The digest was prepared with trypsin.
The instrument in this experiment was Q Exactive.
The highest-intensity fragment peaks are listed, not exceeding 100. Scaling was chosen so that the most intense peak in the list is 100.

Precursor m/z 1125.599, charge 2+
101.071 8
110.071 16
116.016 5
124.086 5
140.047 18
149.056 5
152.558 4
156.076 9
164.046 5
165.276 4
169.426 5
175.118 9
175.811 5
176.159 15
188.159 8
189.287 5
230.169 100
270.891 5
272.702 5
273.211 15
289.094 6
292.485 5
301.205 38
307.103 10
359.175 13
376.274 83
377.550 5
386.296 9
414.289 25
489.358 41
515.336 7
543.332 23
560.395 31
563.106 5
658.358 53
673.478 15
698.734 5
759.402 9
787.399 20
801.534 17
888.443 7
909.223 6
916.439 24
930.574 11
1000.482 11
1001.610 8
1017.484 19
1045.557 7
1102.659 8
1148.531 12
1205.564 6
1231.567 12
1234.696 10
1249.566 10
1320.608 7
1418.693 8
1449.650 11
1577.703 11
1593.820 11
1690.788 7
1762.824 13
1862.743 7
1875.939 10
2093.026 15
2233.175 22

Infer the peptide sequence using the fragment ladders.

Neutral mass 2249.183 Da (precursor m/z 1125.599, 2+).

y series | from C-terminus | start H2O + H+ (19.018):
y1 376.274: +357.256 = K(+229.16)
y2 489.358: +113.084 = L/I
y3 560.395: +71.037 = A
y4 673.478: +113.083 = L/I
y5 801.534: +128.056 = Q
y6 930.574: +129.040 = E
y7 1001.610: +71.036 = A
y8 1102.659: +101.049 = T
Subtract the last y ion from the whole peptide (MH+): 1147.53 = an unresolved gap

b ladder (N-terminus first), start = proton (1.007):
b1 301.205: +300.198 = A with the terminal +229.16
b2 414.289: +113.084 = L/I
b3 543.332: +129.043 = E
b4 658.358: +115.026 = D
b5 787.399: +129.041 = E
b6 916.439: +129.040 = E
b7 1017.484: +101.045 = T
b8 1148.531: +131.047 = M
b9 1249.566: +101.035 = T
b10 1320.608: +71.042 = A
b11 1449.650: +129.042 = E
b12 1577.703: +128.053 = Q
b13 1690.788: +113.085 = L/I
End of the b ladder to MH+ - H2O: 541.39 = an unresolved gap

The matching sequence is [TMT6plex]-ALEDEETMTAEQLAIK[TMT6plex], which has a calculated mass of 2249.187 Da. The masses do not tell L from I, so that choice is not read from the ladders.

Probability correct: 99%
Matched peaks: 230.169 = tag ion, 376.274 = y1+, 658.358 = b4+, 489.358 = y2+, 301.205 = b1+, 560.395 = y3+, 414.289 = b2+, 916.439 = b6+, 543.332 = b3+, 787.399 = b5+, 1017.484 = b7+, 801.534 = y5+, 273.211 = a1+, 673.478 = y4+, 1231.567 = b9-H2O+, 1148.531 = b8+, 930.574 = y6+, 1449.650 = b11+, 1577.703 = b12+, 1249.566 = b9+, 759.402 = a5+, 386.296 = a2+, 1102.659 = y8+, 101.071 = immonium Q, 1001.610 = y7+, 515.336 = a3+, 888.443 = a6+, 1320.608 = b10+, 1690.788 = b13+